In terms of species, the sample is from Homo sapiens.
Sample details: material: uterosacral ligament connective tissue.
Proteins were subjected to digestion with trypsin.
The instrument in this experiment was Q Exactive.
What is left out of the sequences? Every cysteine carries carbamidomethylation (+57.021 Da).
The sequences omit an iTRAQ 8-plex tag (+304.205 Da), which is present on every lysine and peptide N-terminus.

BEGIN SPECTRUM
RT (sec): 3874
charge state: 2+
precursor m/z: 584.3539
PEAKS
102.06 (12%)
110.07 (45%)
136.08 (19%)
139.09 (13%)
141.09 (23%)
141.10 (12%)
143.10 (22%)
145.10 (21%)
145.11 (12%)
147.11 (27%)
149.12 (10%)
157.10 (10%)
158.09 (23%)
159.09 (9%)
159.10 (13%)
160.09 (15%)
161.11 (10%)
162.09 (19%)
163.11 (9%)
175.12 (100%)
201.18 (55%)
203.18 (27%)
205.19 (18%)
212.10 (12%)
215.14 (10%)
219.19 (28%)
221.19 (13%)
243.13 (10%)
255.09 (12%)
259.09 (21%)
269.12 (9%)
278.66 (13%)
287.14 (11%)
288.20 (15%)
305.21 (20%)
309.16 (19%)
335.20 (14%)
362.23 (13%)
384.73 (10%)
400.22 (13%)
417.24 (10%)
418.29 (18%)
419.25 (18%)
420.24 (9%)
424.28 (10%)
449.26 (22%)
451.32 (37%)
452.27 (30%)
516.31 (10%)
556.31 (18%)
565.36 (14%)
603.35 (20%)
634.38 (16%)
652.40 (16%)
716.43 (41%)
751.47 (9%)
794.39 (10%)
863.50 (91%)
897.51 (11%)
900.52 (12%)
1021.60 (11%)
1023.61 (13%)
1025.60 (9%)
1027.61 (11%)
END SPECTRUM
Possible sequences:
1) FLSVLER [0.95]
Molecular formula: C47[13C]7H90N13[15N]O14 | Theoretical neutral mass: 1166.6966 Da | Matched intensity: 25% | Protein: Epoxide hydrolase 1 (EPHX1, P07099) | Residues: 448-454 | Taxon: Homo sapiens | Order not shown by the fragments: L5-E6
Peak annotations: 175.12 (y_1), 716.43 (y_6), 158.09 (y_1-NH3), 603.35 (y_5), 652.40 (b_3), 634.38 (b_3-H2O), 565.36 (b_2), 400.22 (y_3-NH3), 102.06 (imm E), 287.14 (y_2-NH3), 516.31 (y_4), 417.24 (y_3), 424.28 (a_1), 751.47 (b_4)